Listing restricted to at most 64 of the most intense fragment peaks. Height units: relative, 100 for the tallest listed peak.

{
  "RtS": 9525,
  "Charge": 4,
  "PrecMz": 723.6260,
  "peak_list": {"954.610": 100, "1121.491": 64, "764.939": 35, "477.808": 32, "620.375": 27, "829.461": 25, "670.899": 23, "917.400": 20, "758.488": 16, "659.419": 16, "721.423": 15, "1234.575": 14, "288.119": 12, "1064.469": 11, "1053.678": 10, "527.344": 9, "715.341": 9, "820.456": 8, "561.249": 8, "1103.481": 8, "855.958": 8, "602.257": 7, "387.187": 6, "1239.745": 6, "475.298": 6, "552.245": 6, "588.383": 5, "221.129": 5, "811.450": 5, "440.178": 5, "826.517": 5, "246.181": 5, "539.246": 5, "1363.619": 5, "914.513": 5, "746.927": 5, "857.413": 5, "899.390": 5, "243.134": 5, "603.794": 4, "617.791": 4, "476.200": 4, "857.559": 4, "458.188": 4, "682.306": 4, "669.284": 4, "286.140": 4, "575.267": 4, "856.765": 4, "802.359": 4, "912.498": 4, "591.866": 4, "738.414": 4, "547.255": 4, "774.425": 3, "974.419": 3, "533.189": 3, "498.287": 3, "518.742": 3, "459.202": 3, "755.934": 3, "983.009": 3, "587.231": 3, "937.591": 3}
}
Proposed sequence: TFSHELSDFGLESTTGEVPVVAIRTAK
P(correct): 99%
Runners-up: none
PTMs: none
Molecular formula: C128H203N33O43
Theoretical neutral mass: 2890.4713 Da
Share of listed intensity explained: 84%
From protein: Protein disulfide-isomerase A3 (Pdia3, P27773)
Protein positions: 306-332
Organism: Mus musculus
Precursor neutral mass: 2890.475 Da
Peak assignments: 221.129 [a2], 243.134 [internal EL], 286.140 [internal GEV], 288.119 [internal TGE], 387.187 [internal GLES], 459.202 [b8(2+)], 475.298 [y4], 477.808 [y9(2+)], 527.344 [y10(2+)], 552.245 [b10-H2O(2+)], 561.249 [b10(2+)], 588.383 [y5], 591.866 [y11(2+)], 602.257 [b5], 617.791 [b11(2+)], 620.375 [y12(2+)], 659.419 [y6], 670.899 [y13(2+)], 682.306 [b12(2+)], 715.341 [b6], 721.423 [y14(2+)], 755.934 [y15-H2O(2+)], 758.488 [y7], 764.939 [y15(2+)], 820.456 [y16-H2O(2+)], 829.461 [y16(2+)], 857.559 [y8], 899.390 [b8-H2O], 914.513 [y18(2+)], 917.400 [b8], 937.591 [y9-NH3], 954.610 [y9], 1053.678 [y10], 1064.469 [b9], 1103.481 [b10-H2O], 1121.491 [b10], 1234.575 [b11], 1239.745 [y12], 1363.619 [b12]

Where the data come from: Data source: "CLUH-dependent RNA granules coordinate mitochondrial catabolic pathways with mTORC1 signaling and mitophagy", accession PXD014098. The sample originates from Mus musculus. Experimental condition: material: primary hepatocytes; genotype: liver-specific Cluh knockout. Digestion of the proteins employed trypsin. Which instrument and fragmentation? Q Exactive and HCD.